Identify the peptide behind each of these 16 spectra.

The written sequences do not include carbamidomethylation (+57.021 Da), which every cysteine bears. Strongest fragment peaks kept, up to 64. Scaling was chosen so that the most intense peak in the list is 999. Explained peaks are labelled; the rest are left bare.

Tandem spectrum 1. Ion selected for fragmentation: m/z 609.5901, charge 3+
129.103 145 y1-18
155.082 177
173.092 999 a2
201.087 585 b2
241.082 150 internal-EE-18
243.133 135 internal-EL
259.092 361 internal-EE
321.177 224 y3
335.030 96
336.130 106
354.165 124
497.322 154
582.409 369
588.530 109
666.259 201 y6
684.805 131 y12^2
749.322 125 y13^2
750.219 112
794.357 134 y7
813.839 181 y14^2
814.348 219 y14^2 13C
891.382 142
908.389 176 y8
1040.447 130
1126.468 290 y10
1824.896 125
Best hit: AEEELESMNKDDDSSK
P(correct): 99%
Calculated monoisotopic mass: 1825.7524 Da
Protein match: Uncharacterized protein LOC113494676 isoform X1 (LOC113494676, A0A7E5VKP1)
Precursor neutral mass: 1825.748 Da

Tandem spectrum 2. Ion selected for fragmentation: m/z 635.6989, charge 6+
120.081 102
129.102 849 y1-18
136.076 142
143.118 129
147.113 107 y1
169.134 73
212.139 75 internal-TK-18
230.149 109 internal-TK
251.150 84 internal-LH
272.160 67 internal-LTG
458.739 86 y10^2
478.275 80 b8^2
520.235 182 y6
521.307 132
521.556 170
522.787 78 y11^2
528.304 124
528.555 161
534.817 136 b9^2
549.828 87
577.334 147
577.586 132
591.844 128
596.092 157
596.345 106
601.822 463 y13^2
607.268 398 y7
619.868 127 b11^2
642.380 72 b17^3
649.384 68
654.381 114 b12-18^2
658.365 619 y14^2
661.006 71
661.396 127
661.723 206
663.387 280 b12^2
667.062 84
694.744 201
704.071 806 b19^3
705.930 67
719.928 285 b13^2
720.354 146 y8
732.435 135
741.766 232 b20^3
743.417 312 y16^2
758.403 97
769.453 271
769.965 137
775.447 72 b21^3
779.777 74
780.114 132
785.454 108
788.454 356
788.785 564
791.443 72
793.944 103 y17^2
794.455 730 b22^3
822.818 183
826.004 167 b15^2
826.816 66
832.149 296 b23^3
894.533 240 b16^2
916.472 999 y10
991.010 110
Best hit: RSVQRVQTLLGSLVLHHGQLTGIIGTKPVLSGGSGDK
P(correct): 99%
Calculated monoisotopic mass: 3808.1435 Da
Protein match: Conserved oligomeric Golgi complex subunit 1 (LOC113503349, A0A7E5WK17)
Precursor neutral mass: 3808.150 Da

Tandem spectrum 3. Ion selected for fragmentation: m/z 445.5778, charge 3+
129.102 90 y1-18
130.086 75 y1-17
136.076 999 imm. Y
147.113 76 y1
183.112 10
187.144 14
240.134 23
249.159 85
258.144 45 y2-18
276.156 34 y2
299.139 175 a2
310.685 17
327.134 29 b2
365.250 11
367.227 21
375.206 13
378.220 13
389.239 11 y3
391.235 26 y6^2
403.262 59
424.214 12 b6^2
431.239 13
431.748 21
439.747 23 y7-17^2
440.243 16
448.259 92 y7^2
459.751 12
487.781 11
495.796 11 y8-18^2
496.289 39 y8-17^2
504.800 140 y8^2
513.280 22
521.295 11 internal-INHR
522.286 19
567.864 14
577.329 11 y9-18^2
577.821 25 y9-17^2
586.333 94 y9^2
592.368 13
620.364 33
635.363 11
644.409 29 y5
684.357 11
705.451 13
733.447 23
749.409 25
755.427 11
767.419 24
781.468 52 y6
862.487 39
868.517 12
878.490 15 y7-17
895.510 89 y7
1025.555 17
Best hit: YYINHRVIEK
P(correct): 99%
Calculated monoisotopic mass: 1333.7143 Da
Protein match: RNA helicase (LOC113505071, A0A7E5WRY1)
Precursor neutral mass: 1333.712 Da

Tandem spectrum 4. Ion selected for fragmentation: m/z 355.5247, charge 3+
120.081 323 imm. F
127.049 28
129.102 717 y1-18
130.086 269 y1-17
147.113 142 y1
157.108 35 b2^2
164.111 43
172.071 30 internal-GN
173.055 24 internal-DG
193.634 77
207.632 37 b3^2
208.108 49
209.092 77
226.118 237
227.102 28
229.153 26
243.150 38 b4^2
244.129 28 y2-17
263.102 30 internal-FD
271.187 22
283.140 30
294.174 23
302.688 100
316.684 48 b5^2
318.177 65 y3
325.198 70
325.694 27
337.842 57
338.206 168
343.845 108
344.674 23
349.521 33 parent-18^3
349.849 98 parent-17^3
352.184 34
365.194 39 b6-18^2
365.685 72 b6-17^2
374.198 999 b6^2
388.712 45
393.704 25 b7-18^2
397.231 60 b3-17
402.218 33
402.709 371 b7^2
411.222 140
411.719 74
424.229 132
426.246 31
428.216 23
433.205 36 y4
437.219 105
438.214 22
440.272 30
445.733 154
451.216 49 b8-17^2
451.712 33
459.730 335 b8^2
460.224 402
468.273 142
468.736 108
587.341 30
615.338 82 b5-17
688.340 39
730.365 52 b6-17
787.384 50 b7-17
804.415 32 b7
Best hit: RRTAFDGNK
P(correct): 99%
Calculated monoisotopic mass: 1063.5523 Da
Protein match: Uncharacterized protein LOC113496134 (LOC113496134, A0A7E5VRY9)
Precursor neutral mass: 1063.552 Da

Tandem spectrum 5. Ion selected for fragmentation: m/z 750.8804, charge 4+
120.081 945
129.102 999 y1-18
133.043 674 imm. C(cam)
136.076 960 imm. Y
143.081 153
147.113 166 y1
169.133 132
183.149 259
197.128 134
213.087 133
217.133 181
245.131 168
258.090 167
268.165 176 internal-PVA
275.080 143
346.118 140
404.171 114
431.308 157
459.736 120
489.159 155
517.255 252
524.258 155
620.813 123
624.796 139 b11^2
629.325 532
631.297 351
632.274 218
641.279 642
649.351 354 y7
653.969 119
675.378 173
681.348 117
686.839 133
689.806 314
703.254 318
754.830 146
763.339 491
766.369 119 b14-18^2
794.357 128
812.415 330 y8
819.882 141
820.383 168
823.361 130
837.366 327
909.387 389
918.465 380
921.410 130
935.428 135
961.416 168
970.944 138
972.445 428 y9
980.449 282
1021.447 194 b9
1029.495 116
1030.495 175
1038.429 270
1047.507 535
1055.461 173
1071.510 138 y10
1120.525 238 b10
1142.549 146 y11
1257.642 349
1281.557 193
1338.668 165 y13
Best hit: SMTGRSQCLVQLSTLPVAVCYGSGLTSK
P(correct): 90%
Calculated monoisotopic mass: 2999.4878 Da
Protein match: Interferon-inducible double-stranded RNA-dependent protein kinase activator A homolog isoform X1 (LOC113498572, A0A7E5W1E9)
Precursor neutral mass: 2999.492 Da

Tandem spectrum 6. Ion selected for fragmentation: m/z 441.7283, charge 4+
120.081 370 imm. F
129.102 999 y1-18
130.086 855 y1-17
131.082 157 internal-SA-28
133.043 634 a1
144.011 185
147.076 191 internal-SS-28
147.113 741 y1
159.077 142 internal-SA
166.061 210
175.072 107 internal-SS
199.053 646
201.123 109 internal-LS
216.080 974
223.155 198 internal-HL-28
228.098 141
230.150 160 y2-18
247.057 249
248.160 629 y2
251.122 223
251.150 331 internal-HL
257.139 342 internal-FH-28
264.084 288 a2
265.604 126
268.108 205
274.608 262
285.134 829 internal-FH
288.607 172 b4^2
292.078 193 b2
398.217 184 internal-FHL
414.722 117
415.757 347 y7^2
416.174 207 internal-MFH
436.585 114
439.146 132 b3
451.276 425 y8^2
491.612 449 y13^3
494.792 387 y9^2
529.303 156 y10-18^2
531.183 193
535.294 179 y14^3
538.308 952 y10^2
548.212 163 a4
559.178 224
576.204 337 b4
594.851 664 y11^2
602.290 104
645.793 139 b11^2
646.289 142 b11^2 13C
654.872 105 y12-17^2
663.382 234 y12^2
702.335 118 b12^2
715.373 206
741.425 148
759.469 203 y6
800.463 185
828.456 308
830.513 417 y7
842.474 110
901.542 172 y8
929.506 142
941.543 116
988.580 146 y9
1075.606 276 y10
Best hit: CMFHLSSAAERLITK
P(correct): 99%
Calculated monoisotopic mass: 1762.8858 Da
Protein match: ubiquitinyl hydrolase 1 (LOC113498786, A0A7E5W283)
Precursor neutral mass: 1762.884 Da

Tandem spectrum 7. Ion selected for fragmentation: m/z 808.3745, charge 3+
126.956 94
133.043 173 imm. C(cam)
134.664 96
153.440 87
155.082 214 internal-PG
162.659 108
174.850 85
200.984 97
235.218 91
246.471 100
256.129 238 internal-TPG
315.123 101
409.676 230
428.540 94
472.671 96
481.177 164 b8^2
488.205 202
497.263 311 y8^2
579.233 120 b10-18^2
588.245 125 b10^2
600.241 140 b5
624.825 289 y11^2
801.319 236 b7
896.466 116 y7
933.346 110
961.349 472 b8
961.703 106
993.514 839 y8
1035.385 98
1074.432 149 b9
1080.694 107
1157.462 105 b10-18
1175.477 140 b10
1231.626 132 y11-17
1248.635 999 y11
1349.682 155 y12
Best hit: EAHFDSNCITPGTPFMDRLSK
P(correct): 90%
Calculated monoisotopic mass: 2422.1046 Da
Precursor neutral mass: 2422.102 Da

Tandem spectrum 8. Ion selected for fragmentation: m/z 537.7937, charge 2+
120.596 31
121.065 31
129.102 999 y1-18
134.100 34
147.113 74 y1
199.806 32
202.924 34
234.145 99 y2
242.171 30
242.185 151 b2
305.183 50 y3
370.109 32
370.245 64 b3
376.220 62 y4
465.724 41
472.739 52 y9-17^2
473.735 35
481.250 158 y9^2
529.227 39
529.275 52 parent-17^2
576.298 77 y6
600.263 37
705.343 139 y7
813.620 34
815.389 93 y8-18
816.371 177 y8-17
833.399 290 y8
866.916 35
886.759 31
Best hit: LKQEAEAASK
P(correct): 99%
Calculated monoisotopic mass: 1073.5717 Da
Protein match: Rho-associated protein kinase let-502 (LOC113493196, A0A7E5VF05)
Precursor neutral mass: 1073.573 Da

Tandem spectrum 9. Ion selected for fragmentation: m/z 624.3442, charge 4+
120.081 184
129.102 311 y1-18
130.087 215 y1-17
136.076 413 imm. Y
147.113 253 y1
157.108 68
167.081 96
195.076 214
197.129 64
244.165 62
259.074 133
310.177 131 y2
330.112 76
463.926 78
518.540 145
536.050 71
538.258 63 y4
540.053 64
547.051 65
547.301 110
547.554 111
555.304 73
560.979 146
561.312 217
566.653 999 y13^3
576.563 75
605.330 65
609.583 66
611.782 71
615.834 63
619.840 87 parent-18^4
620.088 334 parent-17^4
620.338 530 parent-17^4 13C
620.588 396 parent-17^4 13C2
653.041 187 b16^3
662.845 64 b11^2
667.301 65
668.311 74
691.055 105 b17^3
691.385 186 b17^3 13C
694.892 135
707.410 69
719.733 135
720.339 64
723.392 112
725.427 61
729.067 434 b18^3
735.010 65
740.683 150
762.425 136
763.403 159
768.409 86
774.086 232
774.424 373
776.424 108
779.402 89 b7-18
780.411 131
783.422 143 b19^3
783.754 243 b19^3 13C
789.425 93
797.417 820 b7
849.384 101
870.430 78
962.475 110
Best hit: RPVISEDERLELLRLHNNYK
P(correct): 90%
Calculated monoisotopic mass: 2493.3452 Da
Protein match: Small ribosomal subunit protein mS26 (LOC113502144, A0A7E5WF71)
Precursor neutral mass: 2493.348 Da

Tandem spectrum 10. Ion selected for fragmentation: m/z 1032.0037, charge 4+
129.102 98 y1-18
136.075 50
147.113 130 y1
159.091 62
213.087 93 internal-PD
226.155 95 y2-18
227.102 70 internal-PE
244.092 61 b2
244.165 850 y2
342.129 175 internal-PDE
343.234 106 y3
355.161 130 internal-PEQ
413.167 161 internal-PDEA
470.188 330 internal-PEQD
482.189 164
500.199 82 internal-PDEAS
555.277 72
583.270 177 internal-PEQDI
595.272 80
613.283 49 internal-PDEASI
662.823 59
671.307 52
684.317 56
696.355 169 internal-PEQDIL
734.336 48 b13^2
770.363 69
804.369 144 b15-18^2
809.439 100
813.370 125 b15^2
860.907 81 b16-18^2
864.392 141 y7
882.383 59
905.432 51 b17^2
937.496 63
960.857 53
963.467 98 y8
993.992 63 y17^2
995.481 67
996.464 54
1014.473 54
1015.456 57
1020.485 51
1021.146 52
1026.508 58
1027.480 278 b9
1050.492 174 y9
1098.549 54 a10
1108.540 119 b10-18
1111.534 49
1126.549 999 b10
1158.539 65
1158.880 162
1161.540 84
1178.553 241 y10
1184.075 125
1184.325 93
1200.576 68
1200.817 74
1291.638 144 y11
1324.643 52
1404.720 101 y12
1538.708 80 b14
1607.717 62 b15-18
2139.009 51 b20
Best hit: ENLVDRGNEVPDEASIAESLPEQDILIQSVCETMVPK
P(correct): 90%
Calculated monoisotopic mass: 4123.9930 Da
Protein match: Dynein heavy chain, cytoplasmic (LOC113503403, A0A7E5WLB6)
Precursor neutral mass: 4123.986 Da

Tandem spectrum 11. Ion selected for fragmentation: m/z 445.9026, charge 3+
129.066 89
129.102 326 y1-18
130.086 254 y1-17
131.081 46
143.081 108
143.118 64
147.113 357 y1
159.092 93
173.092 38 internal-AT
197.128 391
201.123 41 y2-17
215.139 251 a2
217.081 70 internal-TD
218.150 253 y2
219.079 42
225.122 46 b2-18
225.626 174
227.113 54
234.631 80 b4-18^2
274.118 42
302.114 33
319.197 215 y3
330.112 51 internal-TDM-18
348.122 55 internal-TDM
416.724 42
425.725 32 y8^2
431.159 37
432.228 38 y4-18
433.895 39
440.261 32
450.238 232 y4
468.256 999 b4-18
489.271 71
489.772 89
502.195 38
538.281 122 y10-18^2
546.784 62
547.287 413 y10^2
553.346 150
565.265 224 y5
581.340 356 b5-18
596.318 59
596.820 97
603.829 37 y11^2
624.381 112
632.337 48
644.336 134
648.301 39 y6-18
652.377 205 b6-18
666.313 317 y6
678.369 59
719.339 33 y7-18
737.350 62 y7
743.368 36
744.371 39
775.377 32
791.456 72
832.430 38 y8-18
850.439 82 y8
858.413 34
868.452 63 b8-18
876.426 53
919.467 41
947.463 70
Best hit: EISRLATDMTAK
P(correct): 99%
Calculated monoisotopic mass: 1334.6864 Da
Protein match: Talin-1 isoform X1 (LOC113499982, A0A7E5W6Y1)
Precursor neutral mass: 1334.686 Da

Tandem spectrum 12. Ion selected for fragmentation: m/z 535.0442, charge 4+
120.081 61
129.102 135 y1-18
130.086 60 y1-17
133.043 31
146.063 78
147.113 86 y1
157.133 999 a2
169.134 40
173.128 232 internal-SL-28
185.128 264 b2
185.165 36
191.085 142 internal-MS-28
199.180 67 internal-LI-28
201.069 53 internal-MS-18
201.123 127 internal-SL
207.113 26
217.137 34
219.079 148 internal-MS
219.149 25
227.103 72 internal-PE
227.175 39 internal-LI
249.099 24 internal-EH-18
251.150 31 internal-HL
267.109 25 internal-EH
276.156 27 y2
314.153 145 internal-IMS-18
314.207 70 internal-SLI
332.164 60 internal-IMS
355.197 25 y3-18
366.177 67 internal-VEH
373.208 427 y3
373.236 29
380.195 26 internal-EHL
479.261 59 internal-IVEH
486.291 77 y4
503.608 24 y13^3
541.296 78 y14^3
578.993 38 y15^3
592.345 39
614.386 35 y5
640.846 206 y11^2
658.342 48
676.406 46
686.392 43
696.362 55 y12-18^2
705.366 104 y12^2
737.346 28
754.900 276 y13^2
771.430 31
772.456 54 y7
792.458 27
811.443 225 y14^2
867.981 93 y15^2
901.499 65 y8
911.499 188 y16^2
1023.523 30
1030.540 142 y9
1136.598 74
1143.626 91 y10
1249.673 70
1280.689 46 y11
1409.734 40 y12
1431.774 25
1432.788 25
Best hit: AIMSLIVEHLEESAKLPEK
P(correct): 99%
Calculated monoisotopic mass: 2136.1500 Da
Protein match: Uncharacterized protein LOC113491835 (LOC113491835, A0A7E5V940)
Precursor neutral mass: 2136.148 Da

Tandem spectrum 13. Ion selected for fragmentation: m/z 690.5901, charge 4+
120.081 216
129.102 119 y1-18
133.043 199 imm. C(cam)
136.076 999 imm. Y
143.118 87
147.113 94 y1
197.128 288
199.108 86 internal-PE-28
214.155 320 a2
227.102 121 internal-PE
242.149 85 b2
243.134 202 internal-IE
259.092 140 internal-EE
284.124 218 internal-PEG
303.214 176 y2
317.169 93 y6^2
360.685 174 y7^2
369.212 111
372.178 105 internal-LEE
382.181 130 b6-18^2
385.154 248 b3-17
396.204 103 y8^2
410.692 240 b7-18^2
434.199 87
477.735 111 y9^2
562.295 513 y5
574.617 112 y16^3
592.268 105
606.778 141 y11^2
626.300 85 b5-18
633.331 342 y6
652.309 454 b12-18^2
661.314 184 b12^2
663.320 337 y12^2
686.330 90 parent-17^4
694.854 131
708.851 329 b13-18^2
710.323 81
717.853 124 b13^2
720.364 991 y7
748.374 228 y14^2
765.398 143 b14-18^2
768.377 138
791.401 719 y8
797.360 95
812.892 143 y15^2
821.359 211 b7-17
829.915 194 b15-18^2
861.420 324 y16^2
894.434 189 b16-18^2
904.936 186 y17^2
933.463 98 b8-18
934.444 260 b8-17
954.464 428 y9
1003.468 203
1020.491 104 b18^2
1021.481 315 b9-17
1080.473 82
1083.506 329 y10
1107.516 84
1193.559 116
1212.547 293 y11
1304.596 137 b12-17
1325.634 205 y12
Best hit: QLCIEHGISPEGILEEYASAGSDRK
P(correct): 99%
Calculated monoisotopic mass: 2758.3232 Da
Protein match: Tubulin gamma chain (LOC113497039, A0A7E5VVX2)
Precursor neutral mass: 2758.331 Da

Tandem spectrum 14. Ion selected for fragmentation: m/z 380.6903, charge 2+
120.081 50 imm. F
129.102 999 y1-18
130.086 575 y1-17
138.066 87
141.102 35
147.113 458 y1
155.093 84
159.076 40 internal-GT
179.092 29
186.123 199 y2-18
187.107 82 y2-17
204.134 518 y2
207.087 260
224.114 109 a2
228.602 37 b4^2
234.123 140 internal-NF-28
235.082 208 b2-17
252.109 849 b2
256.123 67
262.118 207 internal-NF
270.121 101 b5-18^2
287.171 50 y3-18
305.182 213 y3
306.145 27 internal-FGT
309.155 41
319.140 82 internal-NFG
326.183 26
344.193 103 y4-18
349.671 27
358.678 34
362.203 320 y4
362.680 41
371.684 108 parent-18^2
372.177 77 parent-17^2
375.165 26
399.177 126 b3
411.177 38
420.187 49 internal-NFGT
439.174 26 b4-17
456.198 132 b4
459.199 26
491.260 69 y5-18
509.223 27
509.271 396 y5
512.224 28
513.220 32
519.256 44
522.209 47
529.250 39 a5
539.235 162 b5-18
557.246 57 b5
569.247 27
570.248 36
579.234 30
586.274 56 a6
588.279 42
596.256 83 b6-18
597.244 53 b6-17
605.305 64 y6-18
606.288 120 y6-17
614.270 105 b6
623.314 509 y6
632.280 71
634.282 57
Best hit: HNFGTGK
P(correct): 99%
Calculated monoisotopic mass: 759.3664 Da
Protein match: PTB domain-containing adapter protein ced-6 isoform X1 (LOC113504275, A0A7E5WNI0)
Precursor neutral mass: 759.366 Da

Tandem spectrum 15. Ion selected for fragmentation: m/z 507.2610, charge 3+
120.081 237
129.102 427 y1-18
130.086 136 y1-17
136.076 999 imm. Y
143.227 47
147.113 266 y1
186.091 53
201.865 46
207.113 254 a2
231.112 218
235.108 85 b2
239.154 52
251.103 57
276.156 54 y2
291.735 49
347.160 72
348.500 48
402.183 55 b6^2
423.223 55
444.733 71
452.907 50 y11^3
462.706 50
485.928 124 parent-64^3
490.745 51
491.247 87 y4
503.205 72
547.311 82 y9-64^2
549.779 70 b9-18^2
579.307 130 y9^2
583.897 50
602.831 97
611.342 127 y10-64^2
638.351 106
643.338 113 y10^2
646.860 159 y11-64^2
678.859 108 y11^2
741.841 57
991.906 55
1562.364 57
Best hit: YAQHRM[+15.9949]LLSQEK
P(correct): 99%
Calculated monoisotopic mass: 1518.7613 Da
Protein match: HECT-type E3 ubiquitin transferase (LOC113492745, A0A7E5VD20)
Precursor neutral mass: 1518.761 Da

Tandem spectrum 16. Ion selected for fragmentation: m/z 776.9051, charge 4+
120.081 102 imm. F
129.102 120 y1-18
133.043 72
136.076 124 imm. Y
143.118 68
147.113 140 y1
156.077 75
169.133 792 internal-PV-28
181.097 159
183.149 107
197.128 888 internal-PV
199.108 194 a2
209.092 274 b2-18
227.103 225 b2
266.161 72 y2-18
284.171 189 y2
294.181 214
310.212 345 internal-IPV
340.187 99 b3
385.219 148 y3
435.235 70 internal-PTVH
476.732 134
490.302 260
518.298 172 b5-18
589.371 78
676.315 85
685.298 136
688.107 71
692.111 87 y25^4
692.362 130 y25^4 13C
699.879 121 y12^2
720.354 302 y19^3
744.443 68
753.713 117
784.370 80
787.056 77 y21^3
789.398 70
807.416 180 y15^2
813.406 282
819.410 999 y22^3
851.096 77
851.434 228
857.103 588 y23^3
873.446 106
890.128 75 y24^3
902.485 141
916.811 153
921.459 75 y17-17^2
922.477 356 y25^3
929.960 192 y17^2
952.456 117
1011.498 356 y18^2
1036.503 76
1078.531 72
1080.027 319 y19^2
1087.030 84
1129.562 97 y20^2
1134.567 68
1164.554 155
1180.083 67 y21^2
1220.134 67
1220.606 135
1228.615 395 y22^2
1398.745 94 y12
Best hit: EPIPVLPTVHYNMGGTPTNFRGEVITHK
P(correct): 99%
Calculated monoisotopic mass: 3103.5913 Da
Protein match: Succinate dehydrogenase [ubiquinone] flavoprotein subunit, mitochondrial (LOC113493067, A0A7E5VEH7)
Precursor neutral mass: 3103.591 Da

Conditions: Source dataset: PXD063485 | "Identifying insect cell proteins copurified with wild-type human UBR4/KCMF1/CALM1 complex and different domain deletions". The sample originates from Trichoplusia ni. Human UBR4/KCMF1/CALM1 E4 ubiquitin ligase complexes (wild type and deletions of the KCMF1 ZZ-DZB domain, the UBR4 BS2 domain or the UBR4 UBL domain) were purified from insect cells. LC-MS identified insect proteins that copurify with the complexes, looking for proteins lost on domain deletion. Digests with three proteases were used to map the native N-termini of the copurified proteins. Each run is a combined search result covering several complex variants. Recorded for this sample: strain: High Five cells; material: purified recombinant human UBR4/KCMF1/CALM1 complex with copurified insect proteins; extract: HisTrap affinity and size-exclusion purification. For digestion, trypsin was used. The spectra come from Orbitrap Exploris 480, and fragmentation was by HCD.